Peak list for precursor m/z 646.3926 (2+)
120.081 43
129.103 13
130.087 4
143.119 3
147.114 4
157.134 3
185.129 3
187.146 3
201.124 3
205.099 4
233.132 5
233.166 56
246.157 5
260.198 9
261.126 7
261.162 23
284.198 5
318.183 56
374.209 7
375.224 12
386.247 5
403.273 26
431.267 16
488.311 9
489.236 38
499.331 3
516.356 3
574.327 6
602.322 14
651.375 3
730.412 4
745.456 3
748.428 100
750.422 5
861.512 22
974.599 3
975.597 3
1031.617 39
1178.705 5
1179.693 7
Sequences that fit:
1. LFGLIPYLDIK (prob. 0.99)
Mods: none; Theoretical neutral mass: 1290.7588 Da; Matched intensity: 89%; Bonds covered: 9 of 10; Protein match: Uncharacterized protein (DVU_0420, Q72EZ8); Protein positions: 41-51; Precursor neutral mass: 1290.771 Da
Assignments: 120.08 -> imm(F) | 129.10 -> y1-H2O | 130.09 -> y1-NH3 | 147.11 -> y1 | 205.10 -> int. FG | 233.17 -> a2 | 260.20 -> y2 | 261.13 -> int. PY | 261.16 -> b2 | 284.20 -> int. GLI | 318.18 -> b3 | 374.21 -> int. IPY | 375.22 -> y3 | 403.27 -> a4 | 431.27 -> b4 | 488.31 -> y4 | 489.24 -> int. PYLD | 602.32 -> int. PYLDI | 651.38 -> y5 | 730.41 -> y6-H2O | 748.43 -> y6 | 861.51 -> y7 | 974.60 -> y8 | 975.60 -> y8 M+1 | 1031.62 -> y9

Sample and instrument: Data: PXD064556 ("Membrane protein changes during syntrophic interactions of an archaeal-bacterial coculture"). The study covers Nitratidesulfovibrio vulgaris str. Hildenborough and Methanococcus maripaludis S2. Sample details: material: whole cells; medium: CCMA medium, anaerobic, 37 °C; time: stationary phase. The protease used was trypsin. The mass spectrometer used was Orbitrap Exploris 480, with HCD as the fragmentation method.